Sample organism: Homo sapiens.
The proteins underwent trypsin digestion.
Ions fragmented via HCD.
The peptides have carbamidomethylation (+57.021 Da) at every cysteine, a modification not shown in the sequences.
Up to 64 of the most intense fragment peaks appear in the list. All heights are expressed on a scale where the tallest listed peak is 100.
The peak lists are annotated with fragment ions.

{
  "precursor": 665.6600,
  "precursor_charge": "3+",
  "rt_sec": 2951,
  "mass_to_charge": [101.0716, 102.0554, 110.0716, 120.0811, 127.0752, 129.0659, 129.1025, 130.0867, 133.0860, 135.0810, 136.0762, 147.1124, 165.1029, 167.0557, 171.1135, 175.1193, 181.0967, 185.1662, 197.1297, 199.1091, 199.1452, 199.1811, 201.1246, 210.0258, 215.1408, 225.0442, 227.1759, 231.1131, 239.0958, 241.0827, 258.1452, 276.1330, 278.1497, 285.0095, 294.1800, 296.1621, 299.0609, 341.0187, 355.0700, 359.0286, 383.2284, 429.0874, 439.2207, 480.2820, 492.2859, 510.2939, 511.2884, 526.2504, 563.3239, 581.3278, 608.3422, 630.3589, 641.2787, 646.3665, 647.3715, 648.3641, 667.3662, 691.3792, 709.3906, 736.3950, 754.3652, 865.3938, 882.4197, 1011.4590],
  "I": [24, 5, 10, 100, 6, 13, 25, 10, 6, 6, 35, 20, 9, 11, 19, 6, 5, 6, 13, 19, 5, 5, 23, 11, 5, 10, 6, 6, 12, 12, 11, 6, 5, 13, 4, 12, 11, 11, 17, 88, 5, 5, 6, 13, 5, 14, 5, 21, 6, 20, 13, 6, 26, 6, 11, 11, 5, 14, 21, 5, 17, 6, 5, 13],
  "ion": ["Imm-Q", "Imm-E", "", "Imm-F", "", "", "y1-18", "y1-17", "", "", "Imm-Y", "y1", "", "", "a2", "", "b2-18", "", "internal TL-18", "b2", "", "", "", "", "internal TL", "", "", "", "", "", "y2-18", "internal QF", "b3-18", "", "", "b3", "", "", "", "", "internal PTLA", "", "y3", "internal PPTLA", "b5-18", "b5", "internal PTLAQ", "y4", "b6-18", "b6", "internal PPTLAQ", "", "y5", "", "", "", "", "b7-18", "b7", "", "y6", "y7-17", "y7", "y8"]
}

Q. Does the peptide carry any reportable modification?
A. Modifications to report: none.

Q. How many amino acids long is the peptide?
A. 17 residues long.

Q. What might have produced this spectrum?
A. TPPTLAQFQEQIDSYEK
Certainty: 99%

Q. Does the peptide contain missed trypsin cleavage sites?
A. The peptide contains none.

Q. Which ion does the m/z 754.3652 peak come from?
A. Peak m/z 754.3652 -> y6: the last 6 residues (IDSYEK), charge 1+.

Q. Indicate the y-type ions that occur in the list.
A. y1, y3, y4, y5, y6, y7 and y8.